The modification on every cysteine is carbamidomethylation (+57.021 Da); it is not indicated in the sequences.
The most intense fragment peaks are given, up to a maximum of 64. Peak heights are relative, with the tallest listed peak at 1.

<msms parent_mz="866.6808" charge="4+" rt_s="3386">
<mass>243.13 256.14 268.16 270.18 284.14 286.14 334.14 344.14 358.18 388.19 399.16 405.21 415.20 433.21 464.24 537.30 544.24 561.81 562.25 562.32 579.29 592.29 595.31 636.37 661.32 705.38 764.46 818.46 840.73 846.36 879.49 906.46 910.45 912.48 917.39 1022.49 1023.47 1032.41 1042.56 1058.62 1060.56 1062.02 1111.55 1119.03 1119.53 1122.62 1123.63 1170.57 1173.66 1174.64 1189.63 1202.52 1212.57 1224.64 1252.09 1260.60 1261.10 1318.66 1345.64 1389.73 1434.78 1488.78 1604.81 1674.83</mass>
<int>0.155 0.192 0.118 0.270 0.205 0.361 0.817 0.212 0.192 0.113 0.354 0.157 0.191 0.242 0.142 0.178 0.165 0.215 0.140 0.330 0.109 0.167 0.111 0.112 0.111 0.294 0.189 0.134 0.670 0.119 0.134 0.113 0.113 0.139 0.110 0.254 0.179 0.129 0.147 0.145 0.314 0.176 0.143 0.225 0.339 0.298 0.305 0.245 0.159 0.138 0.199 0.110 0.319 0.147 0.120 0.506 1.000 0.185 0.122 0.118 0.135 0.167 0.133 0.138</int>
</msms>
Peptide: EVFGEVLGLPWDYFHADGIEFYDKVNYLK
Certainty: 0.99
Alternative assignments: none in contention
Modifications: none
Elemental formula: C167H231N35O46
Mass error: +3.7 ppm
Intensity explained: 56%
Protein: Glycogen synthase (glgA, A3DC42)
Position in protein: 177-205
Species: Acetivibrio thermocellus
Measured neutral mass: 3462.694 Da
Order not shown by the fragments: E1-G4, G8-L9, P10-W11, D12-F14, A16-D17, G18-I19, N26-K29
Fragment matches: GLP internal = 268.16, VLG internal = 270.18, GEV internal = 286.14, FGE internal = 334.14, b3-H2O = 358.18, PWD internal = 399.16, a4 = 405.21, b4-H2O = 415.20, b4 = 433.21, y4 = 537.30, b5-H2O = 544.24, b5 = 562.25, y9++ = 595.31, y5 = 636.37, b6 = 661.32, y6 = 764.46, y20+++ = 840.73, PWDYFH internal = 846.36, y7 = 879.49, y15++ = 906.46, y8 = 1042.56, y18++ = 1119.03, y18++ 13C = 1119.53, y9 = 1189.63, y20-NH3++ = 1252.09, y20++ = 1260.60, y20++ 13C = 1261.10, y10 = 1318.66, y22++ = 1345.64, y12 = 1488.78, y14 = 1674.83

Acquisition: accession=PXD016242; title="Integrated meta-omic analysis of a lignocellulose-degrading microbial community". Experimental condition: organism: SEM1b microbial consortium (Ruminiclostridium thermocellum, Coprothermobacter proteolyticus, Methanothermobacter thermautotrophicus and others); material: cells from culture; medium: spruce cellulose medium; time: 18 h. Protease used: trypsin. Instrument: Q Exactive (fragmentation by HCD).